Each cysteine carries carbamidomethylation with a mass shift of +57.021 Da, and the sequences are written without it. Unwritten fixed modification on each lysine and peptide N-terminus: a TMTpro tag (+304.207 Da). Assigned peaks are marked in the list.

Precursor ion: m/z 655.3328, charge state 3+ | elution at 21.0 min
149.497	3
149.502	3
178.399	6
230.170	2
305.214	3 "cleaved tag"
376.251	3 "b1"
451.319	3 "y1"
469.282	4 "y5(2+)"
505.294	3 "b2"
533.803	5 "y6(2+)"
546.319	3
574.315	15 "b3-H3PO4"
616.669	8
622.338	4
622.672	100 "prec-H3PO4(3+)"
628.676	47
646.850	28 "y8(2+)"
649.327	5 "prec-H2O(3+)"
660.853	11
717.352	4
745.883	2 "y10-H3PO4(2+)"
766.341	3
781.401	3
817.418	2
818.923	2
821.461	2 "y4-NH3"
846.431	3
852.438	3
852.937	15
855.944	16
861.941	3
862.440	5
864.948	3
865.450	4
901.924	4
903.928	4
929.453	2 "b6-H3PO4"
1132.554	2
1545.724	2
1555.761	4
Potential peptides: {"AES[+79.9663]PEEVACRK": "99%"}
Modifications: phosphorylation on S3
Formula: C67[13C]14H137N18[15N]4O29PS
Mass error: +1.8 ppm
Matched intensity: 51%
Backbone bonds with an ion: 6 of 10
Protein match: E3 ubiquitin-protein ligase HUWE1 (HUWE1, Q7Z6Z7)
Position in protein: 1393-1403
Species: Homo sapiens
Observed mass: 1962.977 Da
Order not shown by the fragments: P4-E5, V7-R10

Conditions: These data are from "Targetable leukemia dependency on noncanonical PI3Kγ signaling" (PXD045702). Derived from Homo sapiens. Protein cleavage by trypsin. Fragmentation was carried out by HCD, with Orbitrap Fusion Lumos as the instrument.